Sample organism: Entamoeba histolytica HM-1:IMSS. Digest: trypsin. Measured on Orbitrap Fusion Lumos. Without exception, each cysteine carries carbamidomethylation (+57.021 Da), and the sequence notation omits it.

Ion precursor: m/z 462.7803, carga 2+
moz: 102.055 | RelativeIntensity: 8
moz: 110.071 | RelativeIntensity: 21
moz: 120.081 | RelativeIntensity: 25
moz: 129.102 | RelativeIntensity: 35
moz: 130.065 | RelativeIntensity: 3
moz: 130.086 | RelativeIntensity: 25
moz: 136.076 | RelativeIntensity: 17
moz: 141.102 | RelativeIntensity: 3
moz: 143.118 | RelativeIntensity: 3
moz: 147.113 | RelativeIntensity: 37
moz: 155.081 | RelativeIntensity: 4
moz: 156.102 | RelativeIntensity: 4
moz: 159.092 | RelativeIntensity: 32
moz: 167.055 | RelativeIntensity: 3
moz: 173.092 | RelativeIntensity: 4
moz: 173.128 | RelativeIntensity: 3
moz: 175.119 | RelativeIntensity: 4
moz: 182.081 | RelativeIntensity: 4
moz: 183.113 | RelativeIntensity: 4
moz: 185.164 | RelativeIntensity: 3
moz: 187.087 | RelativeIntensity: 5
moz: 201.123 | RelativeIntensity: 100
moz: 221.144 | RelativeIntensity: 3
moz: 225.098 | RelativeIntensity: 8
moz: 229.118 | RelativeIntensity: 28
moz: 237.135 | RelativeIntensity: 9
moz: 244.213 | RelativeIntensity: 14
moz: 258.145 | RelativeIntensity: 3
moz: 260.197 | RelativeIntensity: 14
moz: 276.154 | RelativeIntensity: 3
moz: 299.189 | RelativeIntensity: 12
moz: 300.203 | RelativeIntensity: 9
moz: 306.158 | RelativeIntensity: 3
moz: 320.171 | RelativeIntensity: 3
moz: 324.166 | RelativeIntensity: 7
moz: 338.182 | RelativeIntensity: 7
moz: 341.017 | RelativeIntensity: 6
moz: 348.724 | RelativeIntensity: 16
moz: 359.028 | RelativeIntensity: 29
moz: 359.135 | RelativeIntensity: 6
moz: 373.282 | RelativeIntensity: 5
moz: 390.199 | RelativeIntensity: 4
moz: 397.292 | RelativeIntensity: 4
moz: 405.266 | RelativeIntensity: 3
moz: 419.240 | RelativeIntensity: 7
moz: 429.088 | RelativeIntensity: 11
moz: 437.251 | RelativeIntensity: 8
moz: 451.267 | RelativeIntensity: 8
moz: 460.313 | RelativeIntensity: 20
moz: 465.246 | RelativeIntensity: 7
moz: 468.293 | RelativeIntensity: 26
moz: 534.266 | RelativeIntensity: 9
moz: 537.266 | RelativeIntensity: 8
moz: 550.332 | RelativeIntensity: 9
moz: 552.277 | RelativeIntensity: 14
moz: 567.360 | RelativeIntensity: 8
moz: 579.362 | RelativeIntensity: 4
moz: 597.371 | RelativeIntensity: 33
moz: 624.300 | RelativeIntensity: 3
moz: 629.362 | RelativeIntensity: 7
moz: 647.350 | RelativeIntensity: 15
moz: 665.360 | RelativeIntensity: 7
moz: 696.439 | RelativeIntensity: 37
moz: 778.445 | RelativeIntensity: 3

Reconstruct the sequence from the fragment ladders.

The precursor m/z of 462.7803 at charge 2+ translates to a neutral mass of 923.546 Da.

Reading the y ions from the C-terminus, with water plus a proton (19.018) as the start:
y1 147.113: +128.095 = K
y2 260.197: +113.084 = L/I
y3 373.282: +113.085 = L/I
y4 460.313: +87.031 = S
y5 597.371: +137.058 = H
y6 696.439: +99.068 = V
From the final y ion to the full peptide (MH+): 228.11 = tentatively D + L/I, or E + V, order unknown

b fragments, read from the N-terminus, starting with one proton (1.007):
b2 229.118: +228.111 = tentatively D + L/I, or E + V, or M + P, order unknown
b4 465.246: +236.128 = tentatively H + V, order unknown
b5 552.277: +87.031 = S
b6 665.360: +113.083 = L/I
b7 778.445: +113.085 = L/I
How far from the last b ion to MH+ minus water? 128.10 = K

From these steps alone: [gap 228.111]VHSLLK. I and L are not distinguished.

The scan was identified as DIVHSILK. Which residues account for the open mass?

228.111: DI, 228.111 by calculation
Whole peptide: calculated 923.544 Da, measured 923.546.

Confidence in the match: 0.99
Fragment annotation: 201.123 a2, 147.113 y1, 696.439 y6, 129.102 y1-H2O, 597.371 y5, 229.118 b2, 130.086 y1-NH3, 110.071 imm(H), 460.313 y4, 348.724 y6++, 647.350 b6-H2O, 552.277 b5, 260.197 y2, 299.189 y5++, 237.135 int(VH), 534.266 b5-H2O, 437.251 a4, 451.267 int(HSIL), 225.098 int(HS), 338.182 int(HSI), 665.360 b6, 465.246 b4, 324.166 int(VHS), 373.282 y3, 579.362 y5-H2O, 405.266 y7++, 306.158 int(VHS-H2O), 778.445 b7, 320.171 int(HSI-H2O)